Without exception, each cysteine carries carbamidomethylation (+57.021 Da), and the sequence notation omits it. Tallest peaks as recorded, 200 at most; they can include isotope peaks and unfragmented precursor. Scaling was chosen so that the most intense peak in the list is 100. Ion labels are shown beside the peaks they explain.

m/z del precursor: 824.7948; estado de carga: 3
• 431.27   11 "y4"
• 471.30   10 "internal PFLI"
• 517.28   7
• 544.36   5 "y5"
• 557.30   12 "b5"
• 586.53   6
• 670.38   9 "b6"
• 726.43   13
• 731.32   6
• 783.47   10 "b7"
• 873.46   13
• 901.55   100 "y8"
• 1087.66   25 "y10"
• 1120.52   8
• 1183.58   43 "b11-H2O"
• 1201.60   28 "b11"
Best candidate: KELDALLSDESLASVPFLILGNK (fairly high, 90%)
PTMs: none; Molecular formula: C112H186N26O36; Precursor error: +4.1 ppm; Cleavages seen: 8 of 22; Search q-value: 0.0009; Protein: Small COPII coat GTPase SAR1A (SAR1A, O04834); Species: Arabidopsis thaliana; Observed mass: 2471.363 Da; Residues the ladder does not order: K1-A5, S8-S11, L12-A13, S14-V15, P16-L18, L20-K23

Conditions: The sample was taken from Arabidopsis thaliana. Thylakoids pelleted from leaf homogenate; plastoglobules released by sonication and floated on sucrose, lyophilized; SDS-PAGE, lanes cut into 7 or 9 slices, in-gel trypsin digestion; label-free nano-LC-MS/MS on Q Exactive. The sample: strain: Col-0; time: 2.5 weeks growth; medium: soil, 16 hour photoperiod. Digestion was done with trypsin. Instrument: Q Exactive.